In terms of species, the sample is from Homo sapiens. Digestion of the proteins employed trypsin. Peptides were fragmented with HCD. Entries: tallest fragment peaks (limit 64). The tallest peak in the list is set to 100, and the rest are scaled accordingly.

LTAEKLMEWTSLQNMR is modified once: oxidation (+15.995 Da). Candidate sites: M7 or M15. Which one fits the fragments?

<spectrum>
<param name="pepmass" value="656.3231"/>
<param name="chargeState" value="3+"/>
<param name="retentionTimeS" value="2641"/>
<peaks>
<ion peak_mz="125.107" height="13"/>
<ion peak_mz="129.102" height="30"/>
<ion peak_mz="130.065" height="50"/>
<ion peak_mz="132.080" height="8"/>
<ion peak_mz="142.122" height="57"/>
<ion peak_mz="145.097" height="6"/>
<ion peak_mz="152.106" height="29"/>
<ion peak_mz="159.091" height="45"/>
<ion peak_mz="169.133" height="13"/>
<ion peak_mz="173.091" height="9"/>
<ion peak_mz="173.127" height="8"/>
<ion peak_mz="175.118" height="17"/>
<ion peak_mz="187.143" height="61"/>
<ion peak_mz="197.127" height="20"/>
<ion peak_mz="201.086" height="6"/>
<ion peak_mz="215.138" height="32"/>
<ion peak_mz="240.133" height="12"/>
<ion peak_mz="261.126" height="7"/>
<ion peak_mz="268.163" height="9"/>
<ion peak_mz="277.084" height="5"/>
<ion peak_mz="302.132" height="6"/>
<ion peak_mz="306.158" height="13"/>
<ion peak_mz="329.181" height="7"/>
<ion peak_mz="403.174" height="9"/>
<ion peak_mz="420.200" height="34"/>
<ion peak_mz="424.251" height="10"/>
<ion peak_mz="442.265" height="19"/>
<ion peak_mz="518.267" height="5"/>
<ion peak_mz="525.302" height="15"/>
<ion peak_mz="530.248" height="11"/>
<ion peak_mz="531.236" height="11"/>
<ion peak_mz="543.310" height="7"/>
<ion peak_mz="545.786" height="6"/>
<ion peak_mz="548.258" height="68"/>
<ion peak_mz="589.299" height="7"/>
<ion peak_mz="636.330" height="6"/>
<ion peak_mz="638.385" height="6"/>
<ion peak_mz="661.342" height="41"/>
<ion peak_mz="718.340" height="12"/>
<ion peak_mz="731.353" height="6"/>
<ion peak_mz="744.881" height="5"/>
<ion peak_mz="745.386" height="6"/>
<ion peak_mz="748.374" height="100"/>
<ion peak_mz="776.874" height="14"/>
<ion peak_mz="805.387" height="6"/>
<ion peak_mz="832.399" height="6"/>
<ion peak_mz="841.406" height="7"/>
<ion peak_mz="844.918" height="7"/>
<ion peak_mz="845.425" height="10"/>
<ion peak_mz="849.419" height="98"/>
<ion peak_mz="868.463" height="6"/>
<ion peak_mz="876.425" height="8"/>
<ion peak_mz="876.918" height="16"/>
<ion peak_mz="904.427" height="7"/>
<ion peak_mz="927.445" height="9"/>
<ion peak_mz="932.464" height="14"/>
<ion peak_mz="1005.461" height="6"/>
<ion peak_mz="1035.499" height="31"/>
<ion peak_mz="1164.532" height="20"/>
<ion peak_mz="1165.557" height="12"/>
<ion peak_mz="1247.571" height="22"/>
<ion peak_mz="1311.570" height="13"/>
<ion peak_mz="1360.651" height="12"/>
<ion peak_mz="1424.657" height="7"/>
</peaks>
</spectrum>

The site is M7, that is, LTAEKLM(ox)EWTSLQNMR. Checked against y4 at 548.258, y6 at 748.374 and y7 at 849.419: M7 fits, no fit for M15.

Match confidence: 99%
Labelled peaks:
mz,ion
175.118,y1
306.158,y2
420.200,y3
548.258,y4
661.342,y5
748.374,y6
849.419,y7
1035.499,y8
1164.532,y9
1311.570,y10
1424.657,y11
776.874,y12 2+
841.406,y13 2+
876.918,y14 2+
927.445,y15 2+
215.138,b2
543.310,b5
932.464,b8
403.174,y3-NH3
530.248,y4-H2O
531.236,y4-NH3
731.353,y6-NH3
832.399,y7-NH3
1247.571,y10-CH4SO
744.881,y12-CH4SO 2+
844.918,y14-CH4SO 2+
197.127,b2-H2O
268.163,b3-H2O
525.302,b5-H2O
638.385,b6-H2O
187.143,a2
145.097,internal TA-CO
173.091,internal TA
201.086,internal AE
261.126,internal LM(ox)
277.084,internal M(ox)E
302.132,internal TAE
329.181,internal AEK
442.265,internal AEKL
159.091,Imm-W
745.386,y12-CH4SO 2+ M+1
845.425,y14-CH4SO 2+ M+1